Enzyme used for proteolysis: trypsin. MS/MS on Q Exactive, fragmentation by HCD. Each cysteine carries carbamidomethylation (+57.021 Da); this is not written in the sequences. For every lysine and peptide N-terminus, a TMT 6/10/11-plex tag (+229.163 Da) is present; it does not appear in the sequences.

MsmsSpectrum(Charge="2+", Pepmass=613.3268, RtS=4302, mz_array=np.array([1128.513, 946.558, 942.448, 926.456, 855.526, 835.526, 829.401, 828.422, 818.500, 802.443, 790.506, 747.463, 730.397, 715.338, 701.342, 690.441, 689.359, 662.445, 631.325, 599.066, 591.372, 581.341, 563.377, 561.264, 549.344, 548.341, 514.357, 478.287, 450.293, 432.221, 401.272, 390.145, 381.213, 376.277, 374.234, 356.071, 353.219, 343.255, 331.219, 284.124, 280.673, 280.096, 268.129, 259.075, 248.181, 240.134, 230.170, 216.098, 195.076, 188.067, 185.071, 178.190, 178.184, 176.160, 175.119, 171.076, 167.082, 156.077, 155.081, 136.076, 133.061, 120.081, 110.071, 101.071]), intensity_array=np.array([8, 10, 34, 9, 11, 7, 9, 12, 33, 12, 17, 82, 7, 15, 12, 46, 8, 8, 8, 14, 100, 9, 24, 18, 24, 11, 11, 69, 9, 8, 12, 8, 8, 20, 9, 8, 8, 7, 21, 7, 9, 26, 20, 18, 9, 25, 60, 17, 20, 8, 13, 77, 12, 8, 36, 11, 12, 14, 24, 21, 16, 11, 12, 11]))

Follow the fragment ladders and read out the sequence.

From precursor m/z 613.3268 and charge 2+, the neutral mass comes to 1224.639 Da.

The b-ion series, read from the N-terminus, with a start of 1.007 (one proton):
b1 331.219: +330.212 = T with the terminal +229.16
b2 478.287: +147.068 = F
b3 591.372: +113.085 = L/I
b4 690.441: +99.069 = V
b5 747.463: +57.022 = G
b6 818.500: +71.037 = A
b7 946.558: +128.058 = Q
Between the last b ion and the whole peptide (MH+ - H2O): 261.08 = possibly C(+57.02) + T, or M(+15.99) + N (order not shown)

What the steps support is TFLVGAQ{261.08}; they leave the rest open. Mass does not tell L from I, so L stands for either.

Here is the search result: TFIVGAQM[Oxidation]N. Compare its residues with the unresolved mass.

261.08 = M[Oxidation]N (calculated 261.078)
Its calculated mass is 1224.638 Da, and the precursor gives 1224.639.

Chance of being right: 0.99
Annotated peaks: y1+ (133.061); y2+ (280.096); b1+ (331.219); b2+ (478.287); b3+ (591.372); b4+ (690.441); b5+ (747.463); b6+ (818.500); b7+ (946.558); y2-CH4SO+ (216.098); y3-H2O+ (390.145); a2+ (450.293); a3+ (563.377); a4+ (662.445); a6+ (790.506); immonium Q (101.071); immonium F (120.081); intact tag (230.170)